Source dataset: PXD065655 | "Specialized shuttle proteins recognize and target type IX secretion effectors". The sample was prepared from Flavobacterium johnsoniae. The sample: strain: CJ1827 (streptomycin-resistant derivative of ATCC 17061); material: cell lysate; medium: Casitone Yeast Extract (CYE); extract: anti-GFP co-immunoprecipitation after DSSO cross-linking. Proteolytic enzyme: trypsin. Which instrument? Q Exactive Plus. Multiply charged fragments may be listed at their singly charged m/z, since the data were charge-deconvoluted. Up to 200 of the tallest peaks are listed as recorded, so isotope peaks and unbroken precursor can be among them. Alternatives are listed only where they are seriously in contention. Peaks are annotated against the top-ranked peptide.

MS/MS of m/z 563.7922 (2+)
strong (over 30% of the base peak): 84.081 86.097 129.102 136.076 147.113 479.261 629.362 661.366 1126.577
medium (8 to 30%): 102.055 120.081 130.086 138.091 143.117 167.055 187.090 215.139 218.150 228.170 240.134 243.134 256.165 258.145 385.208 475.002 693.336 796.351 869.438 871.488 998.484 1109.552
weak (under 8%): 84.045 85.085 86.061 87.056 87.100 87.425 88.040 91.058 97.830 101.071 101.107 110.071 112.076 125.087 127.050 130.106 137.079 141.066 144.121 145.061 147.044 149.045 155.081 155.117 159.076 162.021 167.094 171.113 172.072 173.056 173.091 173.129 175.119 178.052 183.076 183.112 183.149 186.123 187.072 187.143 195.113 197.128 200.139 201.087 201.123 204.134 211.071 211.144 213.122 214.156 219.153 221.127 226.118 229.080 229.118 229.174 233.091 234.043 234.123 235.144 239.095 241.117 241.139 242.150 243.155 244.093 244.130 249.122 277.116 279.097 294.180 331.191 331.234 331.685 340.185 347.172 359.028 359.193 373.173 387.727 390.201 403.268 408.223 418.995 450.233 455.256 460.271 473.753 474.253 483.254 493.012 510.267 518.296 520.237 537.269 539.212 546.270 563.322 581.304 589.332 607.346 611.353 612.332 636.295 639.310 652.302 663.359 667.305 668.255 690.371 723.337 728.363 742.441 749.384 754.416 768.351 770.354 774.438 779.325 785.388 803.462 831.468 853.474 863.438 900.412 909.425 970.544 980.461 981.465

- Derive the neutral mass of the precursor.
  The value is 1125.570 Da, the product of (m/z − 1.00728) and 2.

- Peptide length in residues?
  9 residues.

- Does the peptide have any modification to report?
  No modification to report.

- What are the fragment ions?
  - immonium L/I, 86.097
- y1-H2O, 129.102
- immonium K-NH3, 84.081
- precursor, 1126.577
- y1, 147.113
- y8, 998.484
- y7, 869.438
- immonium F, 120.081
- y1-NH3, 130.086
- y2, 218.150
- b2-H2O, 240.134
- b2, 258.145
- b6, 796.351
- immonium E, 102.055
- immonium E-H2O, 84.045
- immonium L/I isotope, 87.100
- y1-H2O isotope, 130.106
- y6, 754.416
- EDFF internal, 539.212
- a1, 101.107
- immonium K-NH3 isotope, 85.085
- y3, 331.234
- y4, 460.271
- b6-NH3, 779.325
- a5, 639.310
- y2-H2O, 200.139
- b3, 373.173
- immonium D, 88.040
- y5-H2O, 589.332
- y2-NH3, 201.123
- b2-NH3, 241.117
- y5, 607.346
- b5, 667.305
- FEI internal, 390.201
- y8-NH3, 981.465
- b4, 520.237
- b2-H2O isotope, 241.139
- a6, 768.351
- FFEI internal, 537.269
- y2 isotope, 219.153

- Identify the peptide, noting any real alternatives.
  KEDFFEIAK (prob. 99%)

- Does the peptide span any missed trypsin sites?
  Cleavage did not occur after K1; the total is 1.